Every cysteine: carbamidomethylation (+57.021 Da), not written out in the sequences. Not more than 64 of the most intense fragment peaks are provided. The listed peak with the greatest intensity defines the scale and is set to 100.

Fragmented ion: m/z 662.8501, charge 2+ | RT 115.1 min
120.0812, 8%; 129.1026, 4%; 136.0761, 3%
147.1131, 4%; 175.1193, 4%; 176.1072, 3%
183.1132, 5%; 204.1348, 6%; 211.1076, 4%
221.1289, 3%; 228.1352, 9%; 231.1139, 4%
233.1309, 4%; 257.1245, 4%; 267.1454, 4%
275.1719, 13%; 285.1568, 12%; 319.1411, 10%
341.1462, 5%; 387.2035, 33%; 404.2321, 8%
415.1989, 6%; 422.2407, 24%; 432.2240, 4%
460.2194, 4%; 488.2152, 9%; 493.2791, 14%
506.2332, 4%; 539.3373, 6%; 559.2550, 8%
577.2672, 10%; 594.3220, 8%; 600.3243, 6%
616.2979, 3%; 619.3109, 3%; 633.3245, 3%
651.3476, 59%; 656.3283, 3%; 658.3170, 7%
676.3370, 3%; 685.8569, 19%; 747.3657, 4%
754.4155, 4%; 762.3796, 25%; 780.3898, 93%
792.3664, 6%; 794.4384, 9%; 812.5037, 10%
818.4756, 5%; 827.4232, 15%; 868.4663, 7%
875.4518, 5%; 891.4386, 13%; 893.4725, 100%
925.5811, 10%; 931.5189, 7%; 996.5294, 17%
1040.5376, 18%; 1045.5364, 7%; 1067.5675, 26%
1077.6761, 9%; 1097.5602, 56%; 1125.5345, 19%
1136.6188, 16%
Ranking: {"LNGFIEGTAFAGK": "secure, 99%"}
Modifications: none | Formula: C61H93N15O18 | Theoretical neutral mass: 1323.6823 Da | Share of listed intensity explained: 59% | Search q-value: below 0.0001 | Source protein: Superoxide dismutase (BN1205_101410, A0A0F7V5R2) | Protein positions: 39-51 | Taxon: Toxoplasma gondii | Precursor neutral mass: 1323.686 Da | Order not shown by the fragments: L1-N2
Explained peaks:
  120.0812 imm. F
  129.1026 y1-H2O
  147.1131 y1
  204.1348 y2
  211.1076 b2-NH3
  228.1352 b2
  267.1454 b3-H2O
  275.1719 y3
  285.1568 b3
  319.1411 int(NGF)
  404.2321 y4-H2O
  415.1989 b4-NH3
  422.2407 y4
  432.2240 b4
  493.2791 y5
  594.3220 y6
  651.3476 y7
  762.3796 y8-H2O
  780.3898 y8
  893.4725 y9
  1040.5376 y10
  1097.5602 y11

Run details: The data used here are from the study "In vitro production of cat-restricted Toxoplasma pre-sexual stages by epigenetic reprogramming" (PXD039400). The study's record names Homo sapiens and Toxoplasma gondii RH. Recorded for this sample: strain: RH AP2XII-1 mAID / AP2XI-2 mAID; material: infected human foreskin fibroblast cells; genotype: AP2XII-1 and AP2XI-2 conditional double knockdown (auxin-inducible degron); treatment: indole-3-acetic acid (AP2 depletion); time: 48 h; medium: DMEM with 10% fetal bovine serum. Proteins were digested with trypsin. Instrument | Q Exactive HF.